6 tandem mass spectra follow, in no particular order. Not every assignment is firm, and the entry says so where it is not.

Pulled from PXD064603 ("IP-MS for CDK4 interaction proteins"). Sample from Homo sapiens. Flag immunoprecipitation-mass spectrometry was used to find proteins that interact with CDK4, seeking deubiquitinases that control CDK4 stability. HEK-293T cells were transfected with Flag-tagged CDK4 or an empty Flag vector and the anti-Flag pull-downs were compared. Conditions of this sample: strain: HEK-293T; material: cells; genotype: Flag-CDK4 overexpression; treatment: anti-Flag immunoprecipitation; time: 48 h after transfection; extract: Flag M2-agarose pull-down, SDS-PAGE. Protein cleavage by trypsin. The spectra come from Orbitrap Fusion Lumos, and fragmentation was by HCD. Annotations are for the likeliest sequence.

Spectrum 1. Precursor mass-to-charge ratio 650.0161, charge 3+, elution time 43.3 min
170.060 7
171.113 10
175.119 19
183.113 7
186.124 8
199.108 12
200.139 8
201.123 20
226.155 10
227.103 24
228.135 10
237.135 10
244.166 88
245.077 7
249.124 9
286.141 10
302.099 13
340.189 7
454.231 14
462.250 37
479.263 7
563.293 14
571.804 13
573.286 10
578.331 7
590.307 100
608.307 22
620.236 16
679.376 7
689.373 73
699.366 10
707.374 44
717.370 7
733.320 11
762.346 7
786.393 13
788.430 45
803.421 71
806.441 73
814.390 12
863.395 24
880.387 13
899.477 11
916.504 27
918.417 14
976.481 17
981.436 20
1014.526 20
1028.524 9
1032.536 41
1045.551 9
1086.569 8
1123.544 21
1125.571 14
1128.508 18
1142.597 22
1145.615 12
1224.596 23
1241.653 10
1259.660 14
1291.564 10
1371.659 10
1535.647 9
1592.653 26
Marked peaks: {"y1+": 175.12, "y3+": 462.25, "y4+": 590.31, "y5+": 689.37, "y6+": 803.42, "y7+": 916.50, "y8+": 1045.55, "y9+": 1142.60, "y9++": 571.80, "y10+": 1241.65, "b5+": 608.31, "b6+": 707.37, "b7+": 806.44, "b9+": 1032.54, "b10+": 1145.62, "b11+": 1259.66, "y4-NH3+": 573.29, "y6-NH3+": 786.39, "y7-NH3+": 899.48, "y8-NH3+": 1028.52, "y9-NH3+": 1125.57, "y9-NH3++": 563.29, "b7-H2O+": 788.43, "b9-H2O+": 1014.53, "a2+": 201.12, "a6+": 679.38, "int(PE-CO)": 199.11, "int(LN-CO)": 200.14, "int(PE)": 227.10, "int(LN)": 228.14, "int(HV)": 237.14, "int(PEL)": 340.19, "int(PELN)": 454.23, "int(VLEH)": 479.26}
Matches: {"EVLEHVVPELNVQC[+71.0371]LR": "75%"}

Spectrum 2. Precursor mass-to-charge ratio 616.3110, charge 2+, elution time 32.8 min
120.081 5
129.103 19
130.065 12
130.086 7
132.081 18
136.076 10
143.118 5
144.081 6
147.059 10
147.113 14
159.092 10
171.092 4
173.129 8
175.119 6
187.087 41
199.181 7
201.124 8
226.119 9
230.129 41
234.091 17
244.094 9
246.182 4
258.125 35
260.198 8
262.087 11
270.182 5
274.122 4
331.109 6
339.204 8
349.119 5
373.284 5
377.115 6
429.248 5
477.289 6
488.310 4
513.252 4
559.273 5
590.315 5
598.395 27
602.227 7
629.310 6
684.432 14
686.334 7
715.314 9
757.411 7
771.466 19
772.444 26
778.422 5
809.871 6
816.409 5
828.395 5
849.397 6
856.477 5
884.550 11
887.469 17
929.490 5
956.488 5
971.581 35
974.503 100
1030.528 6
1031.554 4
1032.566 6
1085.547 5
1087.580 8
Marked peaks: {"y1+": 147.11, "y2+": 260.20, "y3+": 373.28, "y5+": 598.40, "y6+": 772.44, "y7+": 887.47, "y8+": 974.50, "b2+": 258.13, "y1-H2O+": 129.10, "y1-NH3+": 130.09, "y8-H2O+": 956.49, "a2+": 230.13, "int(PQI)": 339.20, "int(SDC[+71.0371])": 377.12, "int(C[+71.0371]PQI)": 513.25, "immonium W": 159.09}
Matches: {"AWSDC[+71.0371]PQIIK": "90%"}

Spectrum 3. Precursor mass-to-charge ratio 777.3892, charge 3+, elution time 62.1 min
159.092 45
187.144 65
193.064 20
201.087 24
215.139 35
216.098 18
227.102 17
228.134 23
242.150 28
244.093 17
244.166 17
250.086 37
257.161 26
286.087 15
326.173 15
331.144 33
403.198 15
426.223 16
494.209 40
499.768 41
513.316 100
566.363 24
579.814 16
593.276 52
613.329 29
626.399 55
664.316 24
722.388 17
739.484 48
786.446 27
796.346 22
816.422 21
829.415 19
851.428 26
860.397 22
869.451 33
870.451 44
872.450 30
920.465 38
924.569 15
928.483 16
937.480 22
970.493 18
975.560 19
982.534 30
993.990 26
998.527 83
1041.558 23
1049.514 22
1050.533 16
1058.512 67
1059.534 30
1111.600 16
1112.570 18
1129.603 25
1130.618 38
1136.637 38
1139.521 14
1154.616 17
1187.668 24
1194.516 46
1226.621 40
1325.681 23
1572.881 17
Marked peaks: {"y5+": 513.32, "y5++": 257.16, "y6+": 626.40, "y7+": 739.48, "y9+": 924.57, "y11+": 1136.64, "y16++": 872.45, "y18++": 993.99, "y19++": 1058.51, "b2+": 215.14, "b10+": 1194.52, "y19-H2O++": 1049.51, "b3-H2O+": 326.17, "a2+": 187.14, "int(AGL)": 242.15}
Matches: {"TLENELDELDPDNALLPAGLR with a sodium ion in place of a proton (+21.982 Da) (unlocalised)": "40%"}

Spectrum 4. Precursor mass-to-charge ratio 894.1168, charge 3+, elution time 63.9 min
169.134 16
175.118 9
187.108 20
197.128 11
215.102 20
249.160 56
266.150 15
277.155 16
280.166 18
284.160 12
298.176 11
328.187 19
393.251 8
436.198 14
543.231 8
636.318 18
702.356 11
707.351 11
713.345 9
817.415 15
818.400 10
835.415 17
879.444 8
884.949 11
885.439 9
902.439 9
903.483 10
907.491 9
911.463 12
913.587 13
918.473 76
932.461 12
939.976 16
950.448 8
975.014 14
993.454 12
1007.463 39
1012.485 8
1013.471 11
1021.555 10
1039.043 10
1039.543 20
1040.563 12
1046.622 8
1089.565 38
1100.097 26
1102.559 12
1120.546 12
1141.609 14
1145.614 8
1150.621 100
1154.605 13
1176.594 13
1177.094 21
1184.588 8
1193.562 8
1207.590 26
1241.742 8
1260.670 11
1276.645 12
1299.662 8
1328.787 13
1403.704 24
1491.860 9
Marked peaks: no assignments
Matches: unassigned

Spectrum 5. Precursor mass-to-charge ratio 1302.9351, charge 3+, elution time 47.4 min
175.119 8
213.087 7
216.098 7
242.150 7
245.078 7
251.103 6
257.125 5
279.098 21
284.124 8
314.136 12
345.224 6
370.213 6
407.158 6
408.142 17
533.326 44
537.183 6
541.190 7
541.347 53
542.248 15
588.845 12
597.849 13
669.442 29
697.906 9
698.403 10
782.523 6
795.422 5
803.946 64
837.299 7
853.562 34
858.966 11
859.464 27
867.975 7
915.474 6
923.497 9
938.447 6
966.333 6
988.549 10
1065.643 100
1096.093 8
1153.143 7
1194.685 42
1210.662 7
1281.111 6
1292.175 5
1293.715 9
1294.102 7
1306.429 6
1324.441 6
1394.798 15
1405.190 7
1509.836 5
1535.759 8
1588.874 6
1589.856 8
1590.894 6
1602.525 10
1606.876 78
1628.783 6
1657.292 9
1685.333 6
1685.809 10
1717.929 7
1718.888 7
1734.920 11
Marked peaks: {"y1+": 175.12, "y3+": 345.22, "y5+": 541.35, "y6+": 669.44, "y7+": 782.52, "y8+": 853.56, "y10+": 1065.64, "y10++": 533.33, "y11+": 1194.69, "y11++": 597.85, "y13+": 1394.80, "y13++": 697.91, "y14+": 1509.84, "y15+": 1606.88, "y15++": 803.95, "y16+": 1734.92, "y16++": 867.98, "y18++": 988.55, "y21++": 1153.14, "y23++": 1292.18, "y27++": 1535.76, "y29++": 1628.78, "y30++": 1657.29, "y31++": 1685.81, "b2+": 279.10, "b3+": 408.14, "b4+": 537.18, "b8+": 837.30, "b9+": 966.33, "b12+": 1324.44, "b14+": 1602.53, "y11-H2O++": 588.85, "y15-H2O+": 1588.87, "y15-NH3+": 1589.86, "y15-NH3++": 795.42, "y16-NH3+": 1717.93, "y16-H2O++": 858.97, "y16-NH3++": 859.46, "y17-NH3++": 923.50, "y25-NH3++": 1405.19, "b12-H2O+": 1306.43, "a2+": 251.10, "int(PD)": 213.09, "int(LQ)": 242.15, "int(DE)": 245.08, "int(QQ)": 257.13, "int(PDA)": 284.12, "int(PDT)": 314.14, "int(QDY)": 407.16, "int(PDTVE)": 542.25, "y13++ M+1": 698.40}
Matches: {"YDEEGGGEEDQDYDLSQ[+0.9840]LQQPDTVEPDAIKPVGIR": "65%", "YDEEGGGEEDQDYDLSQLQQPDTVEPDAIKPVGIR via the M+1 peak": "5%", "YDEEGGGEEDQDYDLSQLQ[+0.9840]QPDTVEPDAIKPVGIR": "5%"}

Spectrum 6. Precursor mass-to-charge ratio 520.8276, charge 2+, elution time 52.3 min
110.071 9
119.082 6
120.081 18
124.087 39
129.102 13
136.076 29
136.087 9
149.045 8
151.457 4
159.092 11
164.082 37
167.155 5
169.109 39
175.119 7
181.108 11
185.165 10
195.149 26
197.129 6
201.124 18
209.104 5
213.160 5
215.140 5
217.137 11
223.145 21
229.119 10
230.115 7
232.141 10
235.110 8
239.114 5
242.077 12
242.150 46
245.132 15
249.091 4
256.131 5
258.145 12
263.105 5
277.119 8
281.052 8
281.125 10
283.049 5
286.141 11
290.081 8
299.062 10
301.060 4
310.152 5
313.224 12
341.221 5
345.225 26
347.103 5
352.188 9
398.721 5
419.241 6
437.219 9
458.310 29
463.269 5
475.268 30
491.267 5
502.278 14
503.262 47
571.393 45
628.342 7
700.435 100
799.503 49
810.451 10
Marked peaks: no assignments
Matches: no confident match